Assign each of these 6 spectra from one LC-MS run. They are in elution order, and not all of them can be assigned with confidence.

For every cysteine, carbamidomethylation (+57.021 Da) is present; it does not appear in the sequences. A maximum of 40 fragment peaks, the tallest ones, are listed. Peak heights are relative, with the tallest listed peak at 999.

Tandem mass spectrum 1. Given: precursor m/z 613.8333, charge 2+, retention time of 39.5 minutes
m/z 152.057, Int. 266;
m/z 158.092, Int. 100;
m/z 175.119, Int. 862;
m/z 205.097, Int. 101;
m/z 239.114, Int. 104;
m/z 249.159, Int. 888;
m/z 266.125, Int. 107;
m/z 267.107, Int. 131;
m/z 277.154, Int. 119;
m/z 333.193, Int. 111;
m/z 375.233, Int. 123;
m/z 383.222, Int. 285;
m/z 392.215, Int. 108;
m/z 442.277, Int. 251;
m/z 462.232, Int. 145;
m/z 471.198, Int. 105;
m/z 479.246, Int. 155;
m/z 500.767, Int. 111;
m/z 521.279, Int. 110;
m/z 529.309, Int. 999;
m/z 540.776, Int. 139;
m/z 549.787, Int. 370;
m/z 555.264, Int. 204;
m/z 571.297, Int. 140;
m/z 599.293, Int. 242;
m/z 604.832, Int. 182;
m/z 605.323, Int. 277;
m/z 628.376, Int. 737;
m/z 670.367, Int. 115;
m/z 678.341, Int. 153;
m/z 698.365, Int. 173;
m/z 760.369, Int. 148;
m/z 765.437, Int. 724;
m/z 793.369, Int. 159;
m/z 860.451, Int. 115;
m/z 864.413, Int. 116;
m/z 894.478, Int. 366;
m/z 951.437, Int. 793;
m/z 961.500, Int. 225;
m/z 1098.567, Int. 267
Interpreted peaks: 175.119 y1, 442.277 y4, 529.309 y5, 628.376 y6, 765.437 y7, 383.222 y7^2+, 894.478 y8, 521.279 y9^2+, 1098.567 y10, 549.787 y10^2+, 333.193 b3, 462.232 b4, 599.293 b5, 698.365 b6, 158.092 y1-NH3, 571.297 a5, 670.367 a6, 604.832 parent-H2O^2+, 605.323 parent-NH3^2+, 205.097 internal GF, 239.114 internal EH-CO, 267.107 internal EH, 471.198 internal GFEH
Peptide call: KGFEHVSPVAR [near certain, 99%]
Formula: C55H87N17O15; Organism: Ruegeria pomeroyi
Likely also present: YISADAQSSSAK (2+, m/z 614.29): 277.154 b2, 392.215 y4, 479.246 y5, 678.341 y7, 793.369 y8, 951.437 y10

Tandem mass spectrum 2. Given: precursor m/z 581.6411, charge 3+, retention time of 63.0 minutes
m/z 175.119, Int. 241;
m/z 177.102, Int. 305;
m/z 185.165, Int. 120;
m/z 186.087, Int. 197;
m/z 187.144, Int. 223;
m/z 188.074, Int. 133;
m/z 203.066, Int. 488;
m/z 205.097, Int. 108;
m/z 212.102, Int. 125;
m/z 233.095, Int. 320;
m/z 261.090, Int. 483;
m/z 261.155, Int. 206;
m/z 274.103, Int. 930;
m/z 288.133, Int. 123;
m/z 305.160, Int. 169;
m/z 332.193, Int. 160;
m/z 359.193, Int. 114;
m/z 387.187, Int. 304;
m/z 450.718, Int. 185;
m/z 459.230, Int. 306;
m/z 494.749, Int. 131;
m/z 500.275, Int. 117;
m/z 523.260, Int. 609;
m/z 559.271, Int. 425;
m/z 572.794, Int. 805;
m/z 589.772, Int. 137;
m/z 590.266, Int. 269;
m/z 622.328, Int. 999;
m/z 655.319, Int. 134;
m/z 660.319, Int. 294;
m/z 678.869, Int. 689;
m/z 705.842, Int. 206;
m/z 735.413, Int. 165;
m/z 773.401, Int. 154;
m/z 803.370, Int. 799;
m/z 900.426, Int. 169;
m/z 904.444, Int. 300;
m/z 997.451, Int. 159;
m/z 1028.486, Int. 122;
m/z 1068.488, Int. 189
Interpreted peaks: 175.119 y1, 459.230 y8^2+, 494.749 y9^2+, 523.260 y10^2+, 572.794 y11^2+, 622.328 y12^2+, 678.869 y13^2+, 735.413 y14^2+, 203.066 b2, 274.103 b3, 387.187 b4, 500.275 b5, 803.370 y7-NH3, 900.426 y8-NH3, 450.718 y8-NH3^2+, 1028.486 y10-NH3, 359.193 a4, 212.102 internal PN
Peptide call: SDALLVVGAPNSSNSRR [near certain, 99%]
Formula: C71H123N25O26; Organism: Ruegeria pomeroyi
Likely also present: GAGFTLQAGHPNEMAGGK (3+, m/z 581.61): 186.087 b3, 261.155 y3, 332.193 y4, 997.451 y10, 1068.488 y11

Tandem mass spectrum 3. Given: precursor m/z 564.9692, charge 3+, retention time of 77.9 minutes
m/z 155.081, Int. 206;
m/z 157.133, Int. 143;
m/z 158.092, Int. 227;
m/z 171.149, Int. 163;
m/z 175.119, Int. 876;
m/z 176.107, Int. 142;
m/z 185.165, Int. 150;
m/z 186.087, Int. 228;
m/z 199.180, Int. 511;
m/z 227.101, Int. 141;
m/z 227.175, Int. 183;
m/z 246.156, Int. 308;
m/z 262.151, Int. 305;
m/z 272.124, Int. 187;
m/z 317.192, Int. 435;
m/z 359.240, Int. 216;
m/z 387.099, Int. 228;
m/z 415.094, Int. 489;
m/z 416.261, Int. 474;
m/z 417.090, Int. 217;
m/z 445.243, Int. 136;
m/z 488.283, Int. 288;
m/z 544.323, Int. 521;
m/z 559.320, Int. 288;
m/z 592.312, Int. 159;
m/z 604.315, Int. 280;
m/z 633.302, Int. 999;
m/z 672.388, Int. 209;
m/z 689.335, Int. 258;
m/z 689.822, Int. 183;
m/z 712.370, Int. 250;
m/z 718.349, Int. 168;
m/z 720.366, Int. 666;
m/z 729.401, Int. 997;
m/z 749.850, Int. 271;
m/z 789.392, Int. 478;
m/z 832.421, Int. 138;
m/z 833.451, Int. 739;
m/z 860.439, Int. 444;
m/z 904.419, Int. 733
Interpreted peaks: 175.119 y1, 246.156 y2, 317.192 y3, 416.261 y4, 544.323 y5, 729.401 y7, 860.439 y8, 445.243 b5, 592.312 b6, 720.366 b8, 833.451 b9, 158.092 y1-NH3, 712.370 y7-NH3, 186.087 internal GQ
Peptide call: KGTSAFAGLMGQQVAAR [very likely, 90%]
Formula: C72H121N23O22S; Organism: Ruegeria pomeroyi

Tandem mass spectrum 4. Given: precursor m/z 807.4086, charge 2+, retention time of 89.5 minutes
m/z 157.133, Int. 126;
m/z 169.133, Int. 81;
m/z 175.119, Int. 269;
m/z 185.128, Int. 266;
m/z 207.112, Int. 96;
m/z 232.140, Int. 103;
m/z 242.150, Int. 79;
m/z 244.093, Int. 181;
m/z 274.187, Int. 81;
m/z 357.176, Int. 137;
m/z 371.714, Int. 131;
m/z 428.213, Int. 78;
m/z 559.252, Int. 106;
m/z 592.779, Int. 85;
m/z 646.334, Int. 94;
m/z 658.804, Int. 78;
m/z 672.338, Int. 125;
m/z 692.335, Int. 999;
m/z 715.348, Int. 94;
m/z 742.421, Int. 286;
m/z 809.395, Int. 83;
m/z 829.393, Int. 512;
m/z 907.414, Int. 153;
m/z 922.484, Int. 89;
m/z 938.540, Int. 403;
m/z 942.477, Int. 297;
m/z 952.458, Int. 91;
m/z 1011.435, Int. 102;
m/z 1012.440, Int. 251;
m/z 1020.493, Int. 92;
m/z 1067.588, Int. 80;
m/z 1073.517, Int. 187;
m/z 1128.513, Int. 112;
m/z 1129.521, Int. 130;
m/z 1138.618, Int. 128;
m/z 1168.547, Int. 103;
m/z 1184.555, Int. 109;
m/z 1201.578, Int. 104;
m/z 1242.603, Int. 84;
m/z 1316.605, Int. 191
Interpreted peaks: 175.119 y1, 692.335 y6, 829.393 y7, 942.477 y8, 1073.517 y9, 1201.578 y10, 1316.605 y11, 658.804 y11^2+, 715.348 y12^2+, 185.128 b2, 672.338 b6, 922.484 b8, 1184.555 y10-NH3, 592.779 y10-NH3^2+, 157.133 a2, 244.093 internal DQ, 357.176 internal IDQ, 428.213 internal AIDQ
Peptide call: IAIDQMLHPYAGER [near certain, 99%]
Formula: C71H112N20O21S; Organism: Ruegeria pomeroyi
Likely also present: TPGGPDSLSLENIAEPVPGKGEVR (3+, m/z 807.09): 274.187 y2, 742.421 y7, 938.540 y9, 1067.588 y10, 1138.618 y11, 1168.547 b12

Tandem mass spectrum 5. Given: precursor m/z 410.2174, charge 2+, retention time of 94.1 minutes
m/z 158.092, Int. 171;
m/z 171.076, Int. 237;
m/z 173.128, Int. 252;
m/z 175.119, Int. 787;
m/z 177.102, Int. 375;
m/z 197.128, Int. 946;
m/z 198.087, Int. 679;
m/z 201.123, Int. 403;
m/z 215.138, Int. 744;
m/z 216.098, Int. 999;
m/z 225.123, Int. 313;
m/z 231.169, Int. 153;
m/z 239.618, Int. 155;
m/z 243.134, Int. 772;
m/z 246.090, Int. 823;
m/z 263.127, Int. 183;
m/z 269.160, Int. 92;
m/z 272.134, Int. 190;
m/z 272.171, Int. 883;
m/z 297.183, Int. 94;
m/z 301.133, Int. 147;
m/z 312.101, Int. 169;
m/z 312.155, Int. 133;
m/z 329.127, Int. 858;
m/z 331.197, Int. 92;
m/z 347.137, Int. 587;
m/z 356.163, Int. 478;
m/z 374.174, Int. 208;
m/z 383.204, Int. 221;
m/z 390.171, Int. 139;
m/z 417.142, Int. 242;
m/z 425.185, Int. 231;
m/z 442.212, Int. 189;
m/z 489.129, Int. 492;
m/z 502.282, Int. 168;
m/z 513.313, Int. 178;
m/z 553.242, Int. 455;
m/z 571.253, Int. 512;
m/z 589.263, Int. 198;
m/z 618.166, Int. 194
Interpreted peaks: 231.169 y2, 243.134 b2, 374.174 b3, 589.263 b5, 225.123 b2-H2O, 356.163 b3-H2O, 571.253 b5-H2O, 215.138 a2, 329.127 internal MNT-H2O, 347.137 internal MNT
Peptide call: ELMNTVL [likely, 80%]

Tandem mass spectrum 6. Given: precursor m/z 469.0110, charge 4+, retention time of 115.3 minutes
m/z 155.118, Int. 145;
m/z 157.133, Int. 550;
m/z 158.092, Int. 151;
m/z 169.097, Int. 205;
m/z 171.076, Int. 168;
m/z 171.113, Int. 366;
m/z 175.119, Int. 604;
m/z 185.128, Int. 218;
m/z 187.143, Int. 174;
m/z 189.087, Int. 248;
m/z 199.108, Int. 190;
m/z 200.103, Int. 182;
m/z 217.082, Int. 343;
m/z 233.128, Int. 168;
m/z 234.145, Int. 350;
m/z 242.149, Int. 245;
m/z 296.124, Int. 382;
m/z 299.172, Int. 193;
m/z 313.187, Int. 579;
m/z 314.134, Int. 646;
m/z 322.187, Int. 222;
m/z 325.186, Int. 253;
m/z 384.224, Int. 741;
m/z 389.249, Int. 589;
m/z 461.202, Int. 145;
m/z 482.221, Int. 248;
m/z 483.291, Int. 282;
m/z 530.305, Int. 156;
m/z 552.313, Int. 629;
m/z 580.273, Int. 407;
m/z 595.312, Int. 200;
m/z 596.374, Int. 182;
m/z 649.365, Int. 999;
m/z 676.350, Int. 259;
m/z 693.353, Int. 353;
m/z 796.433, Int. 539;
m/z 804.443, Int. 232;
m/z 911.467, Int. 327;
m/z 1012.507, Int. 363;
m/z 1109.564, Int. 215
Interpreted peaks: 175.119 y1, 389.249 y3, 552.313 y4, 649.365 y5, 325.186 y5^2+, 796.433 y6, 911.467 y7, 1012.507 y8, 1109.564 y9, 185.128 b2, 313.187 b3, 384.224 b4, 483.291 b5, 596.374 b6, 158.092 y1-NH3, 157.133 a2, 169.097 internal PA, 171.113 internal AV, 189.087 internal TD-CO, 199.108 internal PT, 200.103 internal QA, 217.082 internal TD, 242.149 internal LQ, 296.124 internal PTD-H2O, 299.172 internal QAV, 314.134 internal PTD, 461.202 internal PTDF, 482.221 internal PAPTD
Peptide call: ALQAVLPAPTDFPYTIR [near certain, 99%]
Formula: C88H137N21O24; Organism: Ruegeria pomeroyi

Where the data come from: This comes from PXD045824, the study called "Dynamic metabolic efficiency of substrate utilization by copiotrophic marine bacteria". The study's record names Alteromonas macleodii and Ruegeria pomeroyi DSS-3. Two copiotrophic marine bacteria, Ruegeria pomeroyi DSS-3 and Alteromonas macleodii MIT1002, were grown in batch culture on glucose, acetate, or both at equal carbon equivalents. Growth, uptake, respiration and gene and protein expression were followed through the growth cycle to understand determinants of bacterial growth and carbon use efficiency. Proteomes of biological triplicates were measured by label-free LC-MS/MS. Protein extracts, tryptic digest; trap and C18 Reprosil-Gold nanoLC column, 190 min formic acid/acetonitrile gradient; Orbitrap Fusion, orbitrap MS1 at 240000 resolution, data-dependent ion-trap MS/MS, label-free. Sample details: strain: DSS-3; material: cells; medium: glucose + acetate. Cleaved with trypsin. Mass spectrometer: Orbitrap Fusion.